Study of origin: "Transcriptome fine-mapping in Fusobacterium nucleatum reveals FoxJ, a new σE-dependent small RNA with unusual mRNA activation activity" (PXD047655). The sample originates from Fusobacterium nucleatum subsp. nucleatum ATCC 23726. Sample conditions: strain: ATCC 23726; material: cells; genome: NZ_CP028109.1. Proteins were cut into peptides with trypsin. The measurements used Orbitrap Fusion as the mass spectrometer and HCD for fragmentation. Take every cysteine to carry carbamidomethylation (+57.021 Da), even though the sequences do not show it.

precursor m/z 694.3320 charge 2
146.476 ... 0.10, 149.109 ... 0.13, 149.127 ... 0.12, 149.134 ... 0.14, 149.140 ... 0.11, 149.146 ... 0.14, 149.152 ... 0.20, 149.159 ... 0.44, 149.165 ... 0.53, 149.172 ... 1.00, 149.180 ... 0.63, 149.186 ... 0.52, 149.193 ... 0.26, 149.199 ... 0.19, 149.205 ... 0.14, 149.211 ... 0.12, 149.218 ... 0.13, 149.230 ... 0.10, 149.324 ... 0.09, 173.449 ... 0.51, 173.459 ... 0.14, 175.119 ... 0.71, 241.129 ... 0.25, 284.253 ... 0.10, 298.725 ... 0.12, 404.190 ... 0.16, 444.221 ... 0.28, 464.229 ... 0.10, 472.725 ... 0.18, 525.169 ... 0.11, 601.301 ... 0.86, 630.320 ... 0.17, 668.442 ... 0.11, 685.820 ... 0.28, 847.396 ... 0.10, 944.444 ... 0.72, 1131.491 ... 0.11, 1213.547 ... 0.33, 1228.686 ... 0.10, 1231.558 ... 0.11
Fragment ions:
m/z 175.12: y(1)
m/z 404.19: y(3)
m/z 847.40: y(7)
m/z 944.44: y(8)
m/z 472.73: y(8)(2+)
m/z 601.30: y(10)(2+)
m/z 444.22: b(4)
m/z 1213.55: b(11)
m/z 685.82: precursor-NH3(2+)
Shortlist:
1) GETRPINSENDR (prob. 90%)
Modifications: none | Chemical formula: C54H90N20O23 | Error: +0.5 ppm | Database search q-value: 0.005 | Precursor neutral mass: 1386.649 Da